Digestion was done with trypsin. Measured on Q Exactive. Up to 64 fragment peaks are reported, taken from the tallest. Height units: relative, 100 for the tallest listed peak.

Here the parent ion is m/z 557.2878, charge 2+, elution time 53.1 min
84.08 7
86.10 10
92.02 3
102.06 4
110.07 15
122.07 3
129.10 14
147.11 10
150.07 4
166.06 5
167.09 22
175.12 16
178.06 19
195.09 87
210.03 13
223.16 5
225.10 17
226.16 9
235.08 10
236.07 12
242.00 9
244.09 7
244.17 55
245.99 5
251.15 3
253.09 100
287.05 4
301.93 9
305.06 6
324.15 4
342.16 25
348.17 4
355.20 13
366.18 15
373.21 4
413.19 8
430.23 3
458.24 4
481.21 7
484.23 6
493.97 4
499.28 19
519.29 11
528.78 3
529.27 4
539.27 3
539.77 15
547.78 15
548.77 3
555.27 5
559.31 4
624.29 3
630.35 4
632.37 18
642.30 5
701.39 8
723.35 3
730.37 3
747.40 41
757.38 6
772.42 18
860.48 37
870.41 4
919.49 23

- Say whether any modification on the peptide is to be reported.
  Nope.

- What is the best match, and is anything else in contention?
  GHFAAASVEPK
Estimated confidence: 0.99

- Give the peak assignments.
  * 147.11 = y1+
* 244.17 = y2+
* 373.21 = y3+
* 559.31 = y5+
* 630.35 = y6+
* 701.39 = y7+
* 772.42 = y8+
* 919.49 = y9+
* 528.78 = y10++
* 195.09 = b2+
* 342.16 = b3+
* 413.19 = b4+
* 484.23 = b5+
* 555.27 = b6+
* 642.30 = b7+
* 870.41 = b9+
* 129.10 = y1-H2O+
* 226.16 = y2-H2O+
* 355.20 = y3-H2O+
* 324.15 = b3-H2O+
* 624.29 = b7-H2O+
* 723.35 = b8-H2O+
* 167.09 = a2+
* 548.77 = precursor-NH3++
* 84.08 = immonium K-NH3
* 102.06 = immonium E
* 110.07 = immonium H

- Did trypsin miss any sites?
  Missed sites: 0.